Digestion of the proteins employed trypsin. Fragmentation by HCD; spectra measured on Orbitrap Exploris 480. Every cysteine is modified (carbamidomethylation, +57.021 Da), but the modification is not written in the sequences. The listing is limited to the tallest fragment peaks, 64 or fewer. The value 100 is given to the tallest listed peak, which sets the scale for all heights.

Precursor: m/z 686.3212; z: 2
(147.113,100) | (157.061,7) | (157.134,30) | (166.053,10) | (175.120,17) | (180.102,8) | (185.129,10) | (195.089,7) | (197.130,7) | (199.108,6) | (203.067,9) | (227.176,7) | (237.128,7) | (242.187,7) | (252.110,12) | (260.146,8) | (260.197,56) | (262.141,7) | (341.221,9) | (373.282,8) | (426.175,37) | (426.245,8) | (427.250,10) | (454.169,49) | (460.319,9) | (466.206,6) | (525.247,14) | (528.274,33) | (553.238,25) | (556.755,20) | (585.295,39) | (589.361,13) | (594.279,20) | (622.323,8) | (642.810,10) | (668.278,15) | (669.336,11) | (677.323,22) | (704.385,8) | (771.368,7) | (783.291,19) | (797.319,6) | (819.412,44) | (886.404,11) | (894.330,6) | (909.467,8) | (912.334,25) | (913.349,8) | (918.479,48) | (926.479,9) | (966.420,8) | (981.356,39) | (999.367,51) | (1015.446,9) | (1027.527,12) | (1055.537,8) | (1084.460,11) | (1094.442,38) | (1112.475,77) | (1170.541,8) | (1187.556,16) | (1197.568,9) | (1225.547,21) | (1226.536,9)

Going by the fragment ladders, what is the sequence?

The precursor at m/z 686.3212, charge 2+, has a neutral mass of 1370.628 Da.

y-ion series, C-terminus onward, starting at 19.018 (water plus a proton):
y1 147.113: +128.095 = K
y2 260.197: +113.084 = L/I
y3 373.282: +113.085 = L/I
y4 460.319: +87.037 = S
y5 589.361: +129.042 = E
y6 704.385: +115.024 = D
y7 819.412: +115.027 = D
y8 918.479: +99.067 = V
y9 1055.537: +137.058 = H
Spacing between the final y ion and MH+: 316.10 = a gap of unknown composition

The b-ion series, read from the N-terminus, with a start of 1.007 (one proton):
b2 203.067: +202.060 = a gap (could be A + M, or D + S, in either order)
b ion 454.169: +251.102 = a gap (could be H + N, in either order)
b ion 553.238: +99.069 = V
b ion 783.291: +230.053 = tentatively D + D
b ion 912.334: +129.043 = E
b ion 999.367: +87.033 = S
MH+ minus water minus the last b ion: 354.26 = a gap of unknown composition

The complement of y 1055.537 lies 114.04 from b 203.067: tentatively N, or G + G

Result: [202.060][114.04]HVDDESLLK, incomplete where a mass is shown. Any L could be I.

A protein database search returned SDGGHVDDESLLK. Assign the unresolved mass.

SD weighs 202.059, for the gap of 202.060.
GG weighs 114.043, for the gap of 114.04.
The peptide's calculated mass is 1370.631 Da.

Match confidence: secure, 99%
Fragment annotation: y1+ (147.113); int. GH (195.089); b2+ (203.067); int. LL (227.176); y2-H2O+ (242.187); int. GGH (252.110); y2+ (260.197); y3+ (373.282); a5+ (426.175); b5+ (454.169); y4+ (460.319); a6+ (525.247); y9++ (528.274); b6+ (553.238); y11++ (585.295); y5+ (589.361); y12++ (642.810); precursor-H2O++ (677.323); y6+ (704.385); b8+ (783.291); y7+ (819.412); b9-H2O+ (894.330); b9+ (912.334); y8+ (918.479); b10-H2O+ (981.356); b10+ (999.367); y9+ (1055.537); b11-H2O+ (1094.442)